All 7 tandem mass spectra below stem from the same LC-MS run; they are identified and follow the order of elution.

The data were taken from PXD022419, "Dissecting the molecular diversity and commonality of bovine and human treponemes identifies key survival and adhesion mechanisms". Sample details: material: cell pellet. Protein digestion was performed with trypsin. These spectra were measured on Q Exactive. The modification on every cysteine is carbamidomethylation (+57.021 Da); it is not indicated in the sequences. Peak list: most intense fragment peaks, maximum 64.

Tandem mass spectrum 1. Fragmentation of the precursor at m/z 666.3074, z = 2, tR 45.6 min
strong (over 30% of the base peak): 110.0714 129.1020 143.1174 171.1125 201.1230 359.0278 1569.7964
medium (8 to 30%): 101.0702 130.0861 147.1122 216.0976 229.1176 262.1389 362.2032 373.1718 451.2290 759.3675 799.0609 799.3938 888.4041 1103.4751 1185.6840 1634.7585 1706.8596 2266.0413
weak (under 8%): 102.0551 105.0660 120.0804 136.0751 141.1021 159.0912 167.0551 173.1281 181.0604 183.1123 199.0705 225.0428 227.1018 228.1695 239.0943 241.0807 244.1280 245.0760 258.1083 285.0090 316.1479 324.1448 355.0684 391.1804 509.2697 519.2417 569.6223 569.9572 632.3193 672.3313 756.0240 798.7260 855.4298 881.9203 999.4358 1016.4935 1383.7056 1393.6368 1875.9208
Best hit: DISQESYFSQK
Match confidence: 99%
Marked peaks: Q immonium = 101.07 | E immonium = 102.06 | F immonium = 120.08 | y1-H2O = 129.10 | y1-NH3 = 130.09 | Y immonium = 136.08 | y1 = 147.11 | a2 = 201.12 | b2 = 229.12 | b3 = 316.15 | y3 = 362.20 | y4 = 509.27 | y5 = 672.33 | y6 = 759.37 | y7 = 888.40 | y8-NH3 = 999.44

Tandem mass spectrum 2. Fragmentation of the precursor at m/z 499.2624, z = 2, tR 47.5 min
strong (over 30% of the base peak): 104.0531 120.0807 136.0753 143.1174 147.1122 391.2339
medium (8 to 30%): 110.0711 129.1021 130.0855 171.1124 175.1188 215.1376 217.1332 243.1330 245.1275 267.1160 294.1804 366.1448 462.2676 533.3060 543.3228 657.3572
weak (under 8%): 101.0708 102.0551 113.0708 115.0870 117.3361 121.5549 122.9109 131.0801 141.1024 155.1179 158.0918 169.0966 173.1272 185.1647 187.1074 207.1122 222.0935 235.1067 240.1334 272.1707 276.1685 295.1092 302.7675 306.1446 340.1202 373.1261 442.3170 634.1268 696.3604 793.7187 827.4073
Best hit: AVMYAAPFK
Match confidence: 99%
Marked peaks: M immonium = 104.05 | F immonium = 120.08 | y1-H2O = 129.10 | y1-NH3 = 130.09 | Y immonium = 136.08 | int AP-CO = 141.10 | a2 = 143.12 | y1 = 147.11 | int AP = 169.10 | b2 = 171.11 | int YA-CO = 207.11 | int PF-CO = 217.13 | int YA = 235.11 | int AAP = 240.13 | int PF = 245.13 | int MY-CO = 267.12 | y2-H2O = 276.17 | y2 = 294.18 | int MY = 295.11 | int YAA = 306.14 | int MYA = 366.14 | y3 = 391.23 | y4 = 462.27 | y5 = 533.31 | y6 = 696.36 | y7 = 827.41

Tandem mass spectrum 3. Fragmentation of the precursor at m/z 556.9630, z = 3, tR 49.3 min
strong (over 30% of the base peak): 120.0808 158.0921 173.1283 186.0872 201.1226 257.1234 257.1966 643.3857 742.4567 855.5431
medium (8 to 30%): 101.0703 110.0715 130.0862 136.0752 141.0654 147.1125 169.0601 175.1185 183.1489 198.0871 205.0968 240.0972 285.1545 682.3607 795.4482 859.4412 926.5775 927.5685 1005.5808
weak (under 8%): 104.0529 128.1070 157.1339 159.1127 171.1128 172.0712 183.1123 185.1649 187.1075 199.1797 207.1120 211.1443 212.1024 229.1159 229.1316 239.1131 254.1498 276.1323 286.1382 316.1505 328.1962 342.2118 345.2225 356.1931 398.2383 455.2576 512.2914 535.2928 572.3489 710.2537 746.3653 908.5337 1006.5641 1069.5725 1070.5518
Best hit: TVDIGNPILSM(+15.99)HSIR
Match confidence: 99%
Marked peaks: M immonium = 104.05 | H immonium = 110.07 | y1-NH3 = 158.09 | a2 = 173.13 | y1 = 175.12 | b2-H2O = 183.11 | b2 = 201.12 | int IGN = 285.15 | int DIG = 286.14 | b3 = 316.15 | y4 = 512.29 | y9²⁺ = 535.29 | y6-CH4SO = 682.36 | y6 = 746.37 | y7-CH4SO = 795.45 | y7 = 859.44 | y8-CH4SO = 908.53 | y9-CH4SO = 1005.58 | y9 = 1069.57
Likely interfering peptide: NAAIVANIGIR, 2+, precursor 556.33. Ions: b2 = 186.09 | b3 = 257.12 | y3 = 345.22 | y5 = 572.35 | y6 = 643.39 | y7 = 742.46 | y8 = 855.54 | y9 = 926.58

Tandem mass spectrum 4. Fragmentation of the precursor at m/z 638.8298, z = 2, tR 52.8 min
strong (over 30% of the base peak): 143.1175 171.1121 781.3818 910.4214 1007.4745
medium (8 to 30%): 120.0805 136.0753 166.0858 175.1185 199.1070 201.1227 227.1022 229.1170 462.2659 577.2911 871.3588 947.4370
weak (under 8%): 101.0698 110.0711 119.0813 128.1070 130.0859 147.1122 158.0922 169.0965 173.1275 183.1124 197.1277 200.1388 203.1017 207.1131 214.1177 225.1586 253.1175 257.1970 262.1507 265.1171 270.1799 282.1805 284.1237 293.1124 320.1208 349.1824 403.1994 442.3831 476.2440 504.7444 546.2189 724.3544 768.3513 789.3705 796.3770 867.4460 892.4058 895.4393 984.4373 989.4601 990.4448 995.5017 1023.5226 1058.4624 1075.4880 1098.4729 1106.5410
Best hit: AVVPEGFDISSR
Match confidence: 99%
Marked peaks: F immonium = 120.08 | a2 = 143.12 | y1-NH3 = 158.09 | b2 = 171.11 | int IS-CO = 173.13 | y1 = 175.12 | int IS-H2O = 183.11 | int VP = 197.13 | int PE-CO = 199.11 | int IS = 201.12 | int PE = 227.10 | int DI = 229.12 | y2 = 262.15 | b3 = 270.18 | int PEG = 284.12 | int GFD = 320.12 | y3 = 349.18 | y4 = 462.27 | int PEGFD = 546.22 | y5 = 577.29 | y6 = 724.35 | y7 = 781.38 | y8-H2O = 892.41 | y8 = 910.42 | y9-H2O = 989.46 | y9-NH3 = 990.44 | y9 = 1007.47 | y10 = 1106.54

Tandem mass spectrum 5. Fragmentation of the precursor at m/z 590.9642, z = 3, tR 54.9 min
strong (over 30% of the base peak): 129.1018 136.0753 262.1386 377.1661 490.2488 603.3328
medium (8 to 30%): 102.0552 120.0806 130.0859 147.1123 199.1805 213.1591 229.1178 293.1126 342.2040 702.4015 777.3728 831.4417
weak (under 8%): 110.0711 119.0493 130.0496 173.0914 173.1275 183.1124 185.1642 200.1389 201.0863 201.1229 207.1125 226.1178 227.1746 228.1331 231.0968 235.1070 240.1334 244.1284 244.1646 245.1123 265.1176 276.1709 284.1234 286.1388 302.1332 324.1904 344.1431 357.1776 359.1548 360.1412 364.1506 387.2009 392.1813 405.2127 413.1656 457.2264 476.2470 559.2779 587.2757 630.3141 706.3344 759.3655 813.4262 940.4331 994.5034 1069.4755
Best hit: FKEATEAYEVLIDDK
Match confidence: 99%
Marked peaks: E immonium = 102.06 | F immonium = 120.08 | y1-H2O = 129.10 | y1-NH3 = 130.09 | Y immonium = 136.08 | y1 = 147.11 | int AT = 173.09 | int VL-CO = 185.16 | int LI-CO = 199.18 | int EA = 201.09 | int EV-CO = 201.12 | int AY-CO = 207.11 | int VL = 213.16 | int LI = 227.17 | int EV = 229.12 | int TE = 231.10 | int AY = 235.11 | y2-H2O = 244.13 | y2-NH3 = 245.11 | y2 = 262.14 | int YE-CO = 265.12 | b2 = 276.17 | int EAT-H2O = 284.12 | int YE = 293.11 | int EAT = 302.13 | int IDD = 344.14 | y3-H2O = 359.15 | y3-NH3 = 360.14 | int EAY = 364.15 | y3 = 377.17 | b3-H2O = 387.20 | int YEV = 392.18 | b3 = 405.21 | int LIDD = 457.23 | b4 = 476.25 | y4 = 490.25 | b5-H2O = 559.28 | y5 = 603.33 | y6 = 702.40 | b6 = 706.33 | b7-H2O = 759.37 | b7 = 777.37 | y7-H2O = 813.43 | y7 = 831.44 | b8 = 940.43 | y8 = 994.50 | b9 = 1069.48

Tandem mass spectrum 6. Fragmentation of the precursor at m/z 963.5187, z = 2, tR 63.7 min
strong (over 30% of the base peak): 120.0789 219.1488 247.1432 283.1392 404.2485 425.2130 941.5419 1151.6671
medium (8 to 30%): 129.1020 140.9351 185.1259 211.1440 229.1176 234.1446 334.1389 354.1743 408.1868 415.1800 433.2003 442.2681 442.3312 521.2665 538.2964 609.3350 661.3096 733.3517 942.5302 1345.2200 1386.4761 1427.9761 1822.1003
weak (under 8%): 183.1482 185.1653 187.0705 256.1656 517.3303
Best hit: FVIDADNPLPANAAIAVSK
Match confidence: 90%
Marked peaks: F immonium = 120.08 | y1-H2O = 129.10 | int PL-CO = 183.15 | int AI = 185.13 | int DA = 187.07 | int PL = 211.14 | a2 = 219.15 | int ID = 229.12 | y2 = 234.14 | b2 = 247.14 | int AAI = 256.17 | int PAN = 283.14 | int PANA = 354.17 | y4 = 404.25 | int IDAD = 415.18 | int PANAA = 425.21 | y5 = 517.33 | int PANAAI = 538.30 | b6 = 661.31 | y10 = 941.54 | y12 = 1151.67

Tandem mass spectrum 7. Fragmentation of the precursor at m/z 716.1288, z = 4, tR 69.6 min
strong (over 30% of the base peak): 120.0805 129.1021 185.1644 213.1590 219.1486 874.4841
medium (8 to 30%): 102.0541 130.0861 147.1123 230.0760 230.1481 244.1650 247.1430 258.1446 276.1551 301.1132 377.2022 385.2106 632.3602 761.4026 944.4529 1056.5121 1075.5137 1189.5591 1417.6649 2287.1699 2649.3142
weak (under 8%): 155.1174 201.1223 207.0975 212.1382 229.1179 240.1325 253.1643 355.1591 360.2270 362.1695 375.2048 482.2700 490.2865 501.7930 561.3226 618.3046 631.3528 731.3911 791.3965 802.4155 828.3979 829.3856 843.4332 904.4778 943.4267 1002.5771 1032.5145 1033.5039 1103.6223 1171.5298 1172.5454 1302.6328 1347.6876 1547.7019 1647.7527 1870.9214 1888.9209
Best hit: IVFVDIRPDTMNIDETKIEAAITEK
Match confidence: 99%
Marked peaks: E immonium = 102.05 | F immonium = 120.08 | y1-H2O = 129.10 | y1-NH3 = 130.09 | y1 = 147.11 | a2 = 185.16 | int DI-CO = 201.12 | int TK-H2O = 212.14 | b2 = 213.16 | int VF-CO = 219.15 | int DI = 229.12 | int TK = 230.15 | int VF = 247.14 | y2-H2O = 258.14 | y2 = 276.16 | b3 = 360.23 | int FVD = 362.17 | y3 = 377.20 | int DIRP = 482.27 | y4 = 490.29 | y9²⁺ = 501.79 | y5 = 561.32 | y6 = 632.36 | y7 = 761.40 | y8 = 874.48 | y9 = 1002.58 | y10 = 1103.62 | y12 = 1347.69 | y23 = 2649.31
Likely interfering peptide: DNAVETAIGWMPK, 2+, precursor 716.35. Ions: b2 = 230.08 | y2 = 244.17 | b3 = 301.11 | y3 = 375.20 | y5 = 618.30 | y6 = 731.39 | y9 = 1032.51